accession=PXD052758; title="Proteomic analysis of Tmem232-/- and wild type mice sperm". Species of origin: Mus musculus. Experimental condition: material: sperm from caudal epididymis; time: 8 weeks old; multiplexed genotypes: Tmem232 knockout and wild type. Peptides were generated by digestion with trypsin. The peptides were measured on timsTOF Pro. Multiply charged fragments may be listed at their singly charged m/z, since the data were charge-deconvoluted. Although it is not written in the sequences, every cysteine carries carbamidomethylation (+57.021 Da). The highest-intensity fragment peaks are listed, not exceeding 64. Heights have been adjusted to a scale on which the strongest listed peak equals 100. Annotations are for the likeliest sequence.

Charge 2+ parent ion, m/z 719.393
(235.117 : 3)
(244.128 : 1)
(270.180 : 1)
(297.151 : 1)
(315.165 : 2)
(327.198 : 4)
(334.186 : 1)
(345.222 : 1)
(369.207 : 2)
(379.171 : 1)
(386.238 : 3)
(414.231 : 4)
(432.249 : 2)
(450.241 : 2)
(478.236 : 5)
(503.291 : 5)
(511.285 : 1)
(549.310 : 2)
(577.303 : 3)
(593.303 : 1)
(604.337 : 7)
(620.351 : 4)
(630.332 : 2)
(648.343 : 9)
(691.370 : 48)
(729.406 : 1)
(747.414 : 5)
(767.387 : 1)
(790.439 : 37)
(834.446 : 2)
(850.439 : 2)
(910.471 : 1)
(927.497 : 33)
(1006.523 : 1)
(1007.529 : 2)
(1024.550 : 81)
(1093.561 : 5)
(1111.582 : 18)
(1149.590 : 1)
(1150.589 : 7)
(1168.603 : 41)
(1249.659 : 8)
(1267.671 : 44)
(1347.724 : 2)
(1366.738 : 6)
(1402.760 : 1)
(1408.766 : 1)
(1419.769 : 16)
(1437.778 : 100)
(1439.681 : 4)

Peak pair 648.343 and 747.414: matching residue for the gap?
The residue mass of valine (V) is 99.068, which matches the gap of 99.071.

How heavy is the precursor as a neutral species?
1436.771 Da, which is the difference m/z − 1.00728 multiplied by 2.

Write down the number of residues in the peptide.
The peptide has 15 residues.

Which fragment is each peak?
345.222 (y3 +AVR); 503.291 (y5 +AS); 604.337 (y6 +T); 691.370 (y7 +S); 790.439 (y8 +V); 927.497 (y9 +H); 1024.550 (y10 +P); 1111.582 (y11 +S); 1168.603 (y12 +G); 1267.671 (y13 +V); 1366.738 (y14 +V); 270.180 (b3 +AVV); 327.198 (b4 +G); 414.231 (b5 +S); 511.285 (b6 +P); 648.343 (b7 +H); 747.414 (b8 +V); 834.446 (b9 +S); 1006.523 (b11 +TA); 1093.561 (b12 +S); 910.471 (y9-17); 1007.529 (y10-17); 1150.589 (y12-18); 1249.659 (y13-18); 630.332 (b7-18); 729.406 (b8-18); 386.238 (a5); 620.351 (a7); 1437.778 (parent); 235.117 (int PH); 244.128 (int VGS); 334.186 (int PHV); 379.171 (int GSPH); 593.303 (int PHVSTA)

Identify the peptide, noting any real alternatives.
AVVGSPHVSTASAVR (99%)

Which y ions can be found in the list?
y3, y5, y6, y7, y8, y9, y10, y11, y12, y13 and y14.

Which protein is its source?
Probable D-lactate dehydrogenase, mitochondrial (Ldhd, Q7TNG8), residues 37 to 51.

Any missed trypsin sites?
No, none.

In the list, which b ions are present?
b3, b4, b5, b6, b7, b8, b9, b11 and b12.